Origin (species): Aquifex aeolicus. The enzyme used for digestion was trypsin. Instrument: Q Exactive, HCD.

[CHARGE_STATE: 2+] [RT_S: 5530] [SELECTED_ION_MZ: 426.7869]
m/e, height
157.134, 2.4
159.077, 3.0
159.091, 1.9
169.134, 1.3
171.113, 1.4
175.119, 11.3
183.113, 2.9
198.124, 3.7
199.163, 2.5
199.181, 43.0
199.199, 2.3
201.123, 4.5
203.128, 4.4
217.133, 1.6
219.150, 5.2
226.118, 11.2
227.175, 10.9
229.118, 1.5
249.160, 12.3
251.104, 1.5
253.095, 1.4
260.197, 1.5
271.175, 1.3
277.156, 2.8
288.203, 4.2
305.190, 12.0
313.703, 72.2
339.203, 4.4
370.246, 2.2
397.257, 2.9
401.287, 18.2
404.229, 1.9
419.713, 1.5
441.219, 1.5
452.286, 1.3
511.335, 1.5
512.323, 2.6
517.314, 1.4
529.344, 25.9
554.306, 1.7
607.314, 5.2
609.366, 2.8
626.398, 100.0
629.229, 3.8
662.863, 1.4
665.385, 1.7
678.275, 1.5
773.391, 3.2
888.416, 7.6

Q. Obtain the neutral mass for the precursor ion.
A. 851.559 Da, i.e. (m/z − 1.00728) × 2.

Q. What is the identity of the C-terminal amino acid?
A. R, that is, arginine.

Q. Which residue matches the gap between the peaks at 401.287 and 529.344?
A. A difference of 128.057 is observed; it matches glutamine (Q), residue mass 128.059.

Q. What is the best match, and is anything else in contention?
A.
  LLPQILR (prob. 0.99)

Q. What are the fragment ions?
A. {"y1+": 175.119, "internal-PQ-CO": 198.124, "a2+": 199.181, "internal-PQ": 226.118, "b2+": 227.175, "y2-NH3+": 271.175, "y2+": 288.203, "y5-NH3++": 305.190, "y5++": 313.703, "internal-LPQ": 339.203, "y6++": 370.246, "y3+": 401.287, "b4+": 452.286, "y4-H2O+": 511.335, "y4-NH3+": 512.323, "y4+": 529.344, "y5-NH3+": 609.366, "y5+": 626.398}

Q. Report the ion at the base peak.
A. The signal at m/z 626.398 is annotated y5+: the last 5 residues (PQILR), charge 1+.

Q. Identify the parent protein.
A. Transporter (Major facilitator family) (mffT2, O67276), residues 198 to 204.

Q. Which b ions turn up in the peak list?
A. b2 and b4.

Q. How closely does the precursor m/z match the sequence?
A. The deviation from the calculated m/z of 426.7869 is 0.0 ppm.